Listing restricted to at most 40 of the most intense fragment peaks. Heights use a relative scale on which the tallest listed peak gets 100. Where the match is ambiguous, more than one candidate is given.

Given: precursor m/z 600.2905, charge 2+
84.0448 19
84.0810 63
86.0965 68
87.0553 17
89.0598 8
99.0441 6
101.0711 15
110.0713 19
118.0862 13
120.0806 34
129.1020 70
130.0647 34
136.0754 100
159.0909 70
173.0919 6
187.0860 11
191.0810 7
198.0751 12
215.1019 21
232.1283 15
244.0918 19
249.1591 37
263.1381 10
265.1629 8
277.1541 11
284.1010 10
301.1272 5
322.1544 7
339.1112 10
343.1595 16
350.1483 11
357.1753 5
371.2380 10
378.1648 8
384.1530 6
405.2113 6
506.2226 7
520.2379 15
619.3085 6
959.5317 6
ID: YIQDVYWNV, 99%
Mods: none
Molecular formula: C58H78N12O16
Monoisotopic mass: 1198.5659 Da
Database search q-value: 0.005
Protein match: GPI alpha-1,6-mannosyltransferase 2 (PIGV, Q9NUD9)
Position in protein: 306-314
Species: Homo sapiens
Order not shown by the fragments: Y1-I2, Y6-W7
Fragment annotation:
84.0448 19 imm(Q-NH3)
84.0810 63 unassigned
86.0965 68 imm(L/I)
87.0553 17 imm(N)
89.0598 8 unassigned
99.0441 6 unassigned
101.0711 15 imm(Q)
110.0713 19 unassigned
118.0862 13 y1
120.0806 34 unassigned
129.1020 70 unassigned
130.0647 34 unassigned
136.0754 100 imm(Y)
159.0909 70 imm(W)
173.0919 6 unassigned
187.0860 11 unassigned
191.0810 7 unassigned
198.0751 12 unassigned
215.1019 21 y2-NH3
232.1283 15 y2
244.0918 19 internal QD
249.1591 37 a2
263.1381 10 internal VY
265.1629 8 unassigned
277.1541 11 b2
284.1010 10 unassigned
301.1272 5 internal WN
322.1544 7 internal YW-CO
339.1112 10 unassigned
343.1595 16 internal QDV
350.1483 11 internal YW
357.1753 5 internal IQD
371.2380 10 unassigned
378.1648 8 internal DVY
384.1530 6 unassigned
405.2113 6 b3
506.2226 7 internal QDVY
520.2379 15 b4
619.3085 6 b5
959.5317 6 unassigned

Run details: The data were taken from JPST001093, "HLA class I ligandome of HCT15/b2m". Species sampled: Homo sapiens. No protease was added before measurement. Instrument used: Q Exactive.